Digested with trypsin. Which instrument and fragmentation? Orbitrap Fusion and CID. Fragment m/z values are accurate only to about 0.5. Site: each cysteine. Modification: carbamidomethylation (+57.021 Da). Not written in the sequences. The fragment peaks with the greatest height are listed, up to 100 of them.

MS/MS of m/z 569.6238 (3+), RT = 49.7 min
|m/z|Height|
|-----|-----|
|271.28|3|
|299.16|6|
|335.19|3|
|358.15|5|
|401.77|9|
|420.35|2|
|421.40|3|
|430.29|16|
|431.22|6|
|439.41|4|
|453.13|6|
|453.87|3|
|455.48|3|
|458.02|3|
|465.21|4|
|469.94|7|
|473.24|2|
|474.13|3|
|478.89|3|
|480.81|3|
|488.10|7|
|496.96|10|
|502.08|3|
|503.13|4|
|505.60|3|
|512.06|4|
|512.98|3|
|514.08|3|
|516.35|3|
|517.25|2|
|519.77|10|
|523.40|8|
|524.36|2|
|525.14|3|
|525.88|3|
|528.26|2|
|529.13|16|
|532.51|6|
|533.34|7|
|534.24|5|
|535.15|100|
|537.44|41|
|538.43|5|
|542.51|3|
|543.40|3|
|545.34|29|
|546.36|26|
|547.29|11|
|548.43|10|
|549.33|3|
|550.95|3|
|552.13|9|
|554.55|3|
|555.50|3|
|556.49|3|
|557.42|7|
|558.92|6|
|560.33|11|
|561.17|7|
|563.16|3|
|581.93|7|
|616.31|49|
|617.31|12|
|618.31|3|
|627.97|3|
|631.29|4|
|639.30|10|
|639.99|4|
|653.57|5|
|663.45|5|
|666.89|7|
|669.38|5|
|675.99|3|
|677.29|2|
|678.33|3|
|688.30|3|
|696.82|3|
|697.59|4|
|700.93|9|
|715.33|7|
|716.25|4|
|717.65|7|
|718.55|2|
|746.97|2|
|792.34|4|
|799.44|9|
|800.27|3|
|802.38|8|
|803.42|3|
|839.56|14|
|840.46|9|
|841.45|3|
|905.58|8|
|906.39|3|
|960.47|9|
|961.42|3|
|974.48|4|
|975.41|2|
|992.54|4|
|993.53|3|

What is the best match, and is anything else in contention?
YRIDDEISVADPASR - 0.99

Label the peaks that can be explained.
- 401.77: y_8++
- 430.29: y_4+
- 431.22: y_4+ iso1
- 496.96: b_8++
- 537.44: b_9-H2O++
- 545.34: y_5+
- 616.31: y_6+
- 617.31: y_6+ iso1
- 639.30: b_11++
- 663.45: b_5+
- 715.33: y_7+
- 792.34: b_6+
- 802.38: y_8+
- 803.42: y_8+ iso1
- 905.58: b_7+
- 906.39: b_7+ iso1
- 992.54: b_8+
- 993.53: b_8+ iso1